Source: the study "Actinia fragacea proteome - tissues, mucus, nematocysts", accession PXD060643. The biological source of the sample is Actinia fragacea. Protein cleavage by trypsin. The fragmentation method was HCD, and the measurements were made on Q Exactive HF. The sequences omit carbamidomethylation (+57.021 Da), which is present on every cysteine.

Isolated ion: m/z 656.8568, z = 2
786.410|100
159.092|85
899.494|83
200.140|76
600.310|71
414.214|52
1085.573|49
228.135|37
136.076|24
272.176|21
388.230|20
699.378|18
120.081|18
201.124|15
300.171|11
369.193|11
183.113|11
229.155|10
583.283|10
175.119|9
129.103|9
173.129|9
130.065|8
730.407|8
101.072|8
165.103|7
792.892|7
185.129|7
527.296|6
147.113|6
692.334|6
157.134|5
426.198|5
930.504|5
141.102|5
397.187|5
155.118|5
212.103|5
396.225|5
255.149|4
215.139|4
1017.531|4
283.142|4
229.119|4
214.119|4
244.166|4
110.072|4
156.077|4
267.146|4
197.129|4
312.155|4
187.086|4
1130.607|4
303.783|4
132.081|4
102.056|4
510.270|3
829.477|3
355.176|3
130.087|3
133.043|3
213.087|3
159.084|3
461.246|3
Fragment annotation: 175.12: y1 +R; 388.23: y3 +NV; 600.31: y5 +PD; 699.38: y6 +V; 786.41: y7 +S; 899.49: y8 +L; 1085.57: y9 +W; 228.14: b2 +NL; 414.21: b3 +W; 527.30: b4 +L; 583.28: y5-NH3; 397.19: b3-NH3; 510.27: b4-NH3; 200.14: a2; 173.13: internal LS-CO; 183.11: internal LS-H2O; 197.13: internal VP; 201.12: internal LS; 213.09: internal PD; 214.12: internal NV; 272.18: internal LW-CO; 300.17: internal LW; 312.16: internal VPD; 426.20: internal VPDN; 159.09: imm. W
Candidates:
#1 NLWLSVPDNVR - almost certain, 99%
Elemental formula: C59H93N17O17
Calculated mass: 1311.6935 Da
Mass error: +4.2 ppm
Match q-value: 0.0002
Neutral mass: 1311.699 Da
Termini: one end was not made by the enzyme